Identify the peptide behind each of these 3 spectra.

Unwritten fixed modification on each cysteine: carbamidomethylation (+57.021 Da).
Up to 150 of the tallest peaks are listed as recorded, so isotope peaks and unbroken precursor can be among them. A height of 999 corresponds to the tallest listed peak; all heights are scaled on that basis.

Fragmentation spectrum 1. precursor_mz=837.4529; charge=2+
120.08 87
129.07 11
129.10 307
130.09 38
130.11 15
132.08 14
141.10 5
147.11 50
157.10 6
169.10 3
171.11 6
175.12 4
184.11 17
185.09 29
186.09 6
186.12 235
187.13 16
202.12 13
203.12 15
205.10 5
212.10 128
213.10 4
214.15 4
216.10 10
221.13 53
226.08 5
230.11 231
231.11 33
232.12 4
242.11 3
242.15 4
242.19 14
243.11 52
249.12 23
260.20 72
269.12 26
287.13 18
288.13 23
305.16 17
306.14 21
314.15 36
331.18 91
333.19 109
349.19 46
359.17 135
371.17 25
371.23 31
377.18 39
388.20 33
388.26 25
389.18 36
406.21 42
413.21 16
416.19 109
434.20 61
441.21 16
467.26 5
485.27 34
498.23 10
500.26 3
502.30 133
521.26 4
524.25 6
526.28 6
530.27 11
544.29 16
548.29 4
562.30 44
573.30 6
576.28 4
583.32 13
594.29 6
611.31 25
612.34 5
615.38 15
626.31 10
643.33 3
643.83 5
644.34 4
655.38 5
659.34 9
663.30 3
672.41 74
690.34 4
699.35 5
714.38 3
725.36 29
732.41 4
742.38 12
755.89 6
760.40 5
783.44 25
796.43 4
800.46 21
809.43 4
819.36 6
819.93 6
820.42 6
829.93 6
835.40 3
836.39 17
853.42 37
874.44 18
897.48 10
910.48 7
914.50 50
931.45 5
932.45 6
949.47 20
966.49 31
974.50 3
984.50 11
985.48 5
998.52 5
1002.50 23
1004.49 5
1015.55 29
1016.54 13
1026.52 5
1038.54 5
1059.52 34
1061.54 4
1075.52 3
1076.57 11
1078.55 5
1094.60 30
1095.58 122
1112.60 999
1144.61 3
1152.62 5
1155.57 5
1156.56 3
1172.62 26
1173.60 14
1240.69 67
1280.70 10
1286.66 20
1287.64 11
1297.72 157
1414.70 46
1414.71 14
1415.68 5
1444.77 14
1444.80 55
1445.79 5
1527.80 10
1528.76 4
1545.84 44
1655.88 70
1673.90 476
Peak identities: y1 147.11 | y2 260.20 | y3 388.26 | y4 502.30 | y5 615.38 | y6 672.41 | y7 800.46 | y8 914.50 | y9 1015.55 | y10 1112.60 | y11 1240.69 | y12 1297.72 | y13 1444.80 | y14 1545.84 | b2 129.07 | b3 230.11 | b4 377.18 | b5 434.20 | b6 562.30 | b7 659.34 | b8 760.40 | b9 874.44 | b10 1002.50 | b11 1059.52 | b11²⁺ 530.27 | b12 1172.62 | b13 1286.66 | b13²⁺ 643.83 | b14 1414.71 | b15 1527.80 | y1-H2O 129.10 | y1-NH3 130.09 | y2-H2O 242.19 | y3-NH3 371.23 | y4-NH3 485.27 | y6-NH3 655.38 | y7-NH3 783.44 | y8-NH3 897.48 | y9-NH3 998.52 | y10-H2O 1094.60 | y10-NH3 1095.58 | y10-NH3²⁺ 548.29 | y11-NH3²⁺ 612.34 | y12-NH3 1280.70 | y13-NH3²⁺ 714.38 | b3-H2O 212.10 | b4-H2O 359.17 | b5-H2O 416.19 | b6-H2O 544.29 | b8-H2O 742.38 | b10-H2O 984.50 | b10-NH3 985.48 | b11-H2O²⁺ 521.26 | b12-NH3 1155.57 | b14-NH3²⁺ 699.35 | b15-NH3²⁺ 755.89 | a3 202.12 | a4 349.19 | a5 406.21 | a10 974.50 | a12 1144.61 | precursor 1673.90 | internal GI 171.11 | internal QG 186.09 | internal GK 186.12 | internal FG 205.10 | internal TN 216.10 | internal TF-CO 221.13 | internal TF-H2O 231.11 | internal NQ 243.11 | internal TF 249.12 | internal TFG-H2O 288.13 | internal TFG 306.14 | internal FGK 333.19 | internal NQGI 413.21 | internal PTNQ 441.21 | internal PTNQGI 611.31 | Imm-F 120.08 | y1-H2O M+1 130.11 | internal GK M+1 187.13 | b3-H2O M+1 213.10 | internal TF-H2O M+1 232.12 | y13 M+1 1445.79
Top candidate: GATFGKPTNQGINQLK (confidence 0.99)
Mods: none; Elemental formula: C73H120N22O23; Monoisotopic mass: 1672.8897 Da; Explained intensity: 84%

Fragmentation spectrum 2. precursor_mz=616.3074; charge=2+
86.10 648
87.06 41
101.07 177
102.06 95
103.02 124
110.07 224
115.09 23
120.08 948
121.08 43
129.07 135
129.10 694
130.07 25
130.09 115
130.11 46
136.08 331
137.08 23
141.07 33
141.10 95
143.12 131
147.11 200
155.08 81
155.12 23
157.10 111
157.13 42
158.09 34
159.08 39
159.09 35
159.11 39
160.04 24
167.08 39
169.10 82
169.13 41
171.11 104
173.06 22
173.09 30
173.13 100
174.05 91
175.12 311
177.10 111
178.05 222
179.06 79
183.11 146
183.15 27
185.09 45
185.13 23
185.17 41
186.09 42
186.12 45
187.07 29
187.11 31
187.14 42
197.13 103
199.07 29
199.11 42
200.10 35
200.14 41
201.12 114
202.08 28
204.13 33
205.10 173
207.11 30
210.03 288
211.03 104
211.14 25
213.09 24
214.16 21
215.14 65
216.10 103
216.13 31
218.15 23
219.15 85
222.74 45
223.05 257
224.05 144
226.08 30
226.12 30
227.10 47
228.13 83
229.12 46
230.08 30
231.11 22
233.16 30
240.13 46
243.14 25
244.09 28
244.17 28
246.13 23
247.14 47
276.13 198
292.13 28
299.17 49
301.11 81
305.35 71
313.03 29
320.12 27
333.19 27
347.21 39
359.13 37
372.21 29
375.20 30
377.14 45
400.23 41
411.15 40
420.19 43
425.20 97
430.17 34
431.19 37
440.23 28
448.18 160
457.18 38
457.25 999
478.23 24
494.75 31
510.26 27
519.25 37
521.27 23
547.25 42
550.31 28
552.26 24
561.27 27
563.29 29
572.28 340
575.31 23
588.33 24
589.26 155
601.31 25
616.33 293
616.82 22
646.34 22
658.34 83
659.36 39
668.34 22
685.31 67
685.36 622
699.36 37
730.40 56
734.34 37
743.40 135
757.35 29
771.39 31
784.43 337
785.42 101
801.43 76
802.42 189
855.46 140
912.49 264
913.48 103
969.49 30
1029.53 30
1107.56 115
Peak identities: y1 175.12 | y3 400.23 | y4 457.25 | y5 572.28 | y6 685.36 | y7 784.43 | y9 912.49 | b2 173.06 | b3 320.12 | b4 377.14 | b5 448.18 | b6 547.25 | y1-NH3 158.09 | y4-NH3 440.23 | y6-NH3 668.34 | b4-H2O 359.13 | b5-H2O 430.17 | b8-H2O 757.35 | a3 292.13 | a5 420.19 | a6 519.25 | internal GAV 228.13 | internal FGA 276.13 | internal FGAV 375.20 | Imm-L/I 86.10 | Imm-Q 101.07 | Imm-F 120.08 | Imm-F M+1 121.08
Top candidate: GDFGAVLDGPQR (confidence 0.99)
Mods: none; Elemental formula: C53H82N16O18; Monoisotopic mass: 1230.5993 Da; Explained intensity: 39%; From protein: Protein-lysine N-methyltransferase EFM4 (EFM4, A0A444S0E5); Protein's organism: Verticillium dahliae

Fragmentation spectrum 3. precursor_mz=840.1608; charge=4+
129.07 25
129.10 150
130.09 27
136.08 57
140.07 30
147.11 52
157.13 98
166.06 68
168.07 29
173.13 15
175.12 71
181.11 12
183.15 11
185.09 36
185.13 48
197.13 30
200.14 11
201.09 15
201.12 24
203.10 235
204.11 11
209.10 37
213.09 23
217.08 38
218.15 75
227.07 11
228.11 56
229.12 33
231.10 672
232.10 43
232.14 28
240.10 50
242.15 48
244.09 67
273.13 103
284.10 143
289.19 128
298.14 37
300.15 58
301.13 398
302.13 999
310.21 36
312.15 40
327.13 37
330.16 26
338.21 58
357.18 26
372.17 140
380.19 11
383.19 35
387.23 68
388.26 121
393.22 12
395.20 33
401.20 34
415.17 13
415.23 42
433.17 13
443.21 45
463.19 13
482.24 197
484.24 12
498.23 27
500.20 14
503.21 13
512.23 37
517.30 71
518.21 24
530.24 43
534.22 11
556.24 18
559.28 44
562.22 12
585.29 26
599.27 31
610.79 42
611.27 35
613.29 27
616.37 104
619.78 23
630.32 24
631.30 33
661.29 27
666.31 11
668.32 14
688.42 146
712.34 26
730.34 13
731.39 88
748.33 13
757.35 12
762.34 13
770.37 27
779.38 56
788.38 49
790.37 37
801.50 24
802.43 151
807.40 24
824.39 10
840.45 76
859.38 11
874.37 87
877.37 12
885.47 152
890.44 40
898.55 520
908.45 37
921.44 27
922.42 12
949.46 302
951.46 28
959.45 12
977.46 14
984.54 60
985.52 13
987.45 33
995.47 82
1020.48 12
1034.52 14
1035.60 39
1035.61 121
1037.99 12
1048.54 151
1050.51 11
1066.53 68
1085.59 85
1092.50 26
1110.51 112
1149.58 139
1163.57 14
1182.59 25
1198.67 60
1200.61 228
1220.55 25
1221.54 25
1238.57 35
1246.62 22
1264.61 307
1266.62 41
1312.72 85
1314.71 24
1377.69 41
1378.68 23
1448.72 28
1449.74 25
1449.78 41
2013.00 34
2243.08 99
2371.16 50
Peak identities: y1 175.12 | y3 393.22 | y6 688.42 | y7 801.50 | y8 898.55 | y9 1035.61 | y10 1198.67 | y11 1312.72 | y12 1449.78 | y17 2013.00 | y19 2243.08 | b2 301.13 | b3 372.17 | b4 443.21 | b5 530.24 | b9 874.37 | b10 987.45 | b17³⁺ 613.29 | b22-H2O²⁺ 1221.54 | a2 273.13 | a10 959.45 | internal GAI 242.15 | internal DGA 244.09 | internal LPV 310.21 | internal DGAI 357.18 | Imm-Y 136.08
Top candidate: YHAASTDGAIKTEEEYAAHNYHPLPVVFAR (confidence 0.99)
Mods: none; Elemental formula: C152H221N41O46; Monoisotopic mass: 3356.6214 Da; Explained intensity: 24%; From protein: Ornithine aminotransferase (BJF96_g1823, A0A2J8F4Y4); Protein's organism: Verticillium dahliae

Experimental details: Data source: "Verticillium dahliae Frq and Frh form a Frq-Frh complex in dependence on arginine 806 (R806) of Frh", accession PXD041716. In terms of species, the sample is from Verticillium dahliae JR2. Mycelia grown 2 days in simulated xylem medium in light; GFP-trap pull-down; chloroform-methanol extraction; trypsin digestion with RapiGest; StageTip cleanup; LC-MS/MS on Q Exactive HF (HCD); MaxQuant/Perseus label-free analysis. The enzyme used for digestion was trypsin. MS/MS acquired on Q Exactive HF. The peak lists were processed by MaxQuant, which moves fragments of known charge to their 1+ m/z.